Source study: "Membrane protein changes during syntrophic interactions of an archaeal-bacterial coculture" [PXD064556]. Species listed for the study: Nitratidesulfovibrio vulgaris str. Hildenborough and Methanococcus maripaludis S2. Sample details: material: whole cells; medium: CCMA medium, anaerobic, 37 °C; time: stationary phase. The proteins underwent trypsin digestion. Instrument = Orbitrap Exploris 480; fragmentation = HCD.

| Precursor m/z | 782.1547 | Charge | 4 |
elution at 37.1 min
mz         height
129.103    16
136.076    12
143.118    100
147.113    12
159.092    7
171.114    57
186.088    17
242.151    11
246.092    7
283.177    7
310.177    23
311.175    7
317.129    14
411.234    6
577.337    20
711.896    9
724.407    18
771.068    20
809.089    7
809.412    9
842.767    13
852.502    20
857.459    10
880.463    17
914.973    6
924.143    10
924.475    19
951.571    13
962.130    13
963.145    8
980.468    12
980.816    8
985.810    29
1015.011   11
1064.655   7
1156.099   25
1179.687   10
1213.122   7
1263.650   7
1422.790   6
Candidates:
1. AVANMLTNPGKAEDYQGWDLVKFPAVYK | 0.99
Molecular formula: C144H217N35O41S
Theoretical neutral mass: 3124.5692 Da
Error: +6.6 ppm
Bonds covered: 19 of 27
Protein match: Alcohol dehydrogenase, iron-containing (DVU_0353, Q72F61)
Measured neutral mass: 3124.590 Da
Residues the ladder does not order: A1-V2, P9-K11, A12-E13, Y15-Q16, G17-W18, P24-V26
What each peak is: 129.103 y1-H2O, 136.076 immonium Y, 143.118 a2, 147.113 y1, 159.092 immonium W, 171.114 b2, 186.088 int(AN), 242.151 b3, 246.092 int(NM), 283.177 int(PGK), 310.177 y2, 317.129 int(ANM), 577.337 y5, 711.896 y12++, 724.407 y6, 771.068 y20+++, 809.089 y21+++, 842.767 y22+++, 852.502 y7, 857.459 y14++, 880.463 y23+++, 914.973 y15++, 924.143 y24+++, 924.475 y24+++ 13C, 951.571 y8, 1015.011 y17++, 1064.655 y9, 1156.099 y20++, 1179.687 y10, 1213.122 y21++, 1263.650 y22++, 1422.790 y12